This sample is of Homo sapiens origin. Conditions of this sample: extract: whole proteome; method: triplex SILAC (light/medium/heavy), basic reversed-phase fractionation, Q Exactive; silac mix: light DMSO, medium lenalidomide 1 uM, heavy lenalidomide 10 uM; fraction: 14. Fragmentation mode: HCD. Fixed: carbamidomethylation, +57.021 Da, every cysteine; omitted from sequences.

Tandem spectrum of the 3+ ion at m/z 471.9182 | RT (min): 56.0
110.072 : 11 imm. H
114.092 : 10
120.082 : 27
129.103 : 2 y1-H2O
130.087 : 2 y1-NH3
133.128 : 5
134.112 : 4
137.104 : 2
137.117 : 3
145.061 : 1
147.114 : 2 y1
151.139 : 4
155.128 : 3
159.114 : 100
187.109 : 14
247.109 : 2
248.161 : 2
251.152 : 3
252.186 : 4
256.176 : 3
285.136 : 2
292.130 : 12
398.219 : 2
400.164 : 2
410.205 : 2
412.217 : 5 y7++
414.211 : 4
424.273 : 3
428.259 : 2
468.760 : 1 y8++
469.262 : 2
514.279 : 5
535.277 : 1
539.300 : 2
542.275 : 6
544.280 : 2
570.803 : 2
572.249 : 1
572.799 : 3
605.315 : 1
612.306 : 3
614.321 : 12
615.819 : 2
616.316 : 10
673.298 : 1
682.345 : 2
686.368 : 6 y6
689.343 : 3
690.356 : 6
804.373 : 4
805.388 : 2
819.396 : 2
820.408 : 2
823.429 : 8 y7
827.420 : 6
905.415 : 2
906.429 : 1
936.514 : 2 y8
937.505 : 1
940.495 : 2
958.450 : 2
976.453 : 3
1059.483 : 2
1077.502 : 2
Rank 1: WKYLHN[Deamidated]GPNRK (moderate, 80%); alternatively WKYLHNGPN[Deamidated]RK (very low, 10%)
Same sequence; the site is what is uncertain.